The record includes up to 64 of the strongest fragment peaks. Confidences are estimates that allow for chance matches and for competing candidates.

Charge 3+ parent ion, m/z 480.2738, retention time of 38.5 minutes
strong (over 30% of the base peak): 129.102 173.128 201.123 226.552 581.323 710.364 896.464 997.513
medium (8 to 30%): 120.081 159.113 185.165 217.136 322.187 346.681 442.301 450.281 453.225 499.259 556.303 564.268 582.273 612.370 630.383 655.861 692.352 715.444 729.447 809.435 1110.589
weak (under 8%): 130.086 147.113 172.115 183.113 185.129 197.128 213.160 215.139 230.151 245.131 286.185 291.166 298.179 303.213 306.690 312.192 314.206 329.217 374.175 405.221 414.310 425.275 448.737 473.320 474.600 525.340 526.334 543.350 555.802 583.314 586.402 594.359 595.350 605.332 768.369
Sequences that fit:
  KTVITSVEMFRK (prob. 0.99)
Molecular formula: C64H111N17O18S | Monoisotopic mass: 1437.8014 Da | Error: -1.2 ppm | Share of listed intensity explained: 77% | Bond coverage: 11 of 11 | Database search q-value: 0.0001 | Protein match: Elongation factor Tu (tuf, H9UD99) | Position in protein: 257-268 | Taxon: Fervidobacterium pennivorans | Stretches of unproven order: none
Labelled peaks: 120.081 (imm. F), 129.102 (y1-H2O), 130.086 (y1-NH3), 147.113 (y1), 173.128 (internal TV-CO), 183.113 (internal TV-H2O), 185.165 (internal VI-CO), 197.128 (internal IT-H2O), 201.123 (internal TV), 213.160 (internal VI), 215.139 (internal IT), 230.151 (b2), 286.185 (y2-NH3), 291.166 (y4^2), 303.213 (y2), 306.690 (b6-H2O^2), 312.192 (b3-NH3), 314.206 (internal TVI), 329.217 (b3), 346.681 (y5-H2O^2), 405.221 (y6^2), 414.310 (a4), 425.275 (b4-NH3), 442.301 (b4), 448.737 (y7^2), 450.281 (y3), 474.600 (parent-NH3^3), 499.259 (y8^2), 525.340 (b5-H2O), 543.350 (b5), 555.802 (y9^2), 581.323 (y4), 605.332 (y10^2), 612.370 (b6-H2O), 630.383 (b6), 655.861 (y11^2), 692.352 (y5-H2O), 710.364 (y5), 729.447 (b7), 809.435 (y6), 896.464 (y7), 997.513 (y8), 1110.589 (y9)
Apparently also in the isolation window: MIEILGRK, charge 2, m/z 480.29; its peaks: 245.131 (b2), 374.175 (b3), 473.320 (y4), 586.402 (y5), 715.444 (y6)

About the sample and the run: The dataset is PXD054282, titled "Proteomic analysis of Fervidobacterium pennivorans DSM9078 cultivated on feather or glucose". The analysed material came from Fervidobacterium pennivorans DSM 9078. Experimental condition: strain: DSM 9078; genome: CP003260. Digestion: trypsin. Source instrument: Orbitrap Exploris 480.